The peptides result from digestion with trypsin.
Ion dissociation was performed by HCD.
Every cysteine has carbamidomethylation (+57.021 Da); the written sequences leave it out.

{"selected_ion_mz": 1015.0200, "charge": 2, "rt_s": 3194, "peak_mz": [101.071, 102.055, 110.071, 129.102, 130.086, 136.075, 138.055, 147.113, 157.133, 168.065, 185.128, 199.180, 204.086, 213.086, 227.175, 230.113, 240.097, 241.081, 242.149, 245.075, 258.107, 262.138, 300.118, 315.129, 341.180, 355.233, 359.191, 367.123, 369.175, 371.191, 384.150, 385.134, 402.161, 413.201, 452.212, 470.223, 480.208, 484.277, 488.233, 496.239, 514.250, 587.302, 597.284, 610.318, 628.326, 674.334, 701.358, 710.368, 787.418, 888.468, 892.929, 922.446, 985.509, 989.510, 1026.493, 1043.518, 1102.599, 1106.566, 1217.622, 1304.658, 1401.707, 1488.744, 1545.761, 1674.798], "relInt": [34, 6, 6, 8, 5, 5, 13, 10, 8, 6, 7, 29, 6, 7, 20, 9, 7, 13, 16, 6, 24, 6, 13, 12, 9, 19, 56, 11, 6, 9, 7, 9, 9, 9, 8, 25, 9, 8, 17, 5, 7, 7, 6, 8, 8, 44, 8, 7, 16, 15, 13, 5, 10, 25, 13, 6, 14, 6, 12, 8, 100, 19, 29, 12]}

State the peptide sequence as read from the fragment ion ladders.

A neutral mass of 2028.025 Da follows from the precursor at m/z 1015.0200 with charge 2+.

y ladder, read from the C-terminal end, beginning with water plus a proton (19.018):
y1 147.113: +128.095 = K
y2 262.138: +115.025 = D
y3 359.191: +97.053 = P
y4 488.233: +129.042 = E
y5 587.302: +99.069 = V
y6 674.334: +87.032 = S
y7 787.418: +113.084 = L/I
y8 888.468: +101.050 = T
y9 989.510: +101.042 = T
y10 1102.599: +113.089 = L/I
y11 1217.622: +115.023 = D
y12 1304.658: +87.036 = S
y13 1401.707: +97.049 = P
y14 1488.744: +87.037 = S
y15 1545.761: +57.017 = G
y16 1674.798: +129.037 = E
Remaining mass between the last y ion and MH+: 354.23 = a gap, left open

b series (read from the N-terminus; start 1.007, a proton):
b2 227.175: +226.168 = a mass that would fit L/I + L/I
b3 355.233: +128.058 = Q
b4 484.277: +129.044 = E
b6 628.326: +144.049 = a gap, perhaps G + S

These steps get as far as <226.168>QEGSPSDLTTLSVEPDK, leaving the gaps open. I and L are not distinguished.

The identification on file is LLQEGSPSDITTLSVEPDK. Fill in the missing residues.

The gap of 226.168 is LL, calculated 226.168.
Total: 2028.026 Da calculated, 2028.025 Da from the precursor.

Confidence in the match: 0.99
Fragment annotation: y1 147.113 | y2 262.138 | y3 359.191 | y4 488.233 | y5 587.302 | y6 674.334 | y7 787.418 | y8 888.468 | y9 989.510 | y10 1102.599 | y11 1217.622 | y12 1304.658 | y13 1401.707 | y13²⁺ 701.358 | y14 1488.744 | y15 1545.761 | y16 1674.798 | b2 227.175 | b3 355.233 | b4 484.277 | b6 628.326 | y1-H2O 129.102 | y1-NH3 130.086 | y3-H2O 341.180 | y4-H2O 470.223 | y17-H2O²⁺ 892.929 | b6-H2O 610.318 | a2 199.180 | int. PD 213.086 | int. QE-CO 230.113 | int. QE-H2O 240.097 | int. LQ 242.149 | int. QE 258.107 | int. PSD 300.118 | int. QEG 315.129 | int. LQE 371.191 | int. QEGS 402.161 | int. PSDI 413.201 | int. PSDIT 514.250 | immonium Q 101.071 | immonium E 102.055